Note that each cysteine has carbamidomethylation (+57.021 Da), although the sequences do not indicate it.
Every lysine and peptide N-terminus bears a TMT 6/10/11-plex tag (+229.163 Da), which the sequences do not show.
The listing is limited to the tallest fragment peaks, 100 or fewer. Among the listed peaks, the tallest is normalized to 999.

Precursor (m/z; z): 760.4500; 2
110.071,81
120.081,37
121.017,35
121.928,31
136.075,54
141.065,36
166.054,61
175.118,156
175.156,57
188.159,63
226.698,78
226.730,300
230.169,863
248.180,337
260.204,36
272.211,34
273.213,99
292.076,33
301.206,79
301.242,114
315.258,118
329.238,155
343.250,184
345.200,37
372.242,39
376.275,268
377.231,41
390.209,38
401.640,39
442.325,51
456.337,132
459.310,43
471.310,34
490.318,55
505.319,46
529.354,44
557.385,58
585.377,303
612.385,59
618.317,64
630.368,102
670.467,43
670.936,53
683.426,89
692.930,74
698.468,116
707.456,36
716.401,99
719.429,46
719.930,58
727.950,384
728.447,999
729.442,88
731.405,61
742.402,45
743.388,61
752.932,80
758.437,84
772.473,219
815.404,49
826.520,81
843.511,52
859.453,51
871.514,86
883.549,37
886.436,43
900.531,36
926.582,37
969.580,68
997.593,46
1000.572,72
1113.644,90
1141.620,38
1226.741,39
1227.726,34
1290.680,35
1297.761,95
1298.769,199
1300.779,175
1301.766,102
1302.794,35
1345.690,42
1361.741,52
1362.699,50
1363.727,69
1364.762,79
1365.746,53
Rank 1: LLEIQGNM(+15.99)K (highly likely, 90%)
PTMs: oxidation on M8 | Calculated mass: 1518.8845 Da | Mass error: +0.6 ppm | Share of listed intensity explained: 42% | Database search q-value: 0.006 | Measured neutral mass: 1518.885 Da | Order not shown by the fragments: none
Marked peaks: 230.17 is tag ion | 315.26 is a1 | 343.25 is b1 | 376.28 is y1 | 456.34 is b2 | 459.31 is y2-CH4SO | 557.39 is a3 | 585.38 is b3 | 630.37 is y4-CH4SO | 670.47 is a4 | 698.47 is b4 | 728.45 is p-CH4SO^2 | 758.44 is y5-CH4SO | 826.52 is b5 | 871.51 is y6-CH4SO | 883.55 is b6 | 969.58 is a7 | 997.59 is b7 | 1000.57 is y7-CH4SO | 1113.64 is y8-CH4SO

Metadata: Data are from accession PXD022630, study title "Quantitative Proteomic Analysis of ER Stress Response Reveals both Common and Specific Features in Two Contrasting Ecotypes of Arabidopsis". Sample source (organism): Arabidopsis thaliana. Whole 9-day-old seedlings treated 12 h with 5 µg/mL tunicamycin or untreated; urea lysis, TCA precipitation, trypsin digestion, TMT labelling, high-pH reverse-phase fractionation, nanoLC-MS/MS on Q Exactive Plus. Digest: trypsin. The method of fragmentation was HCD.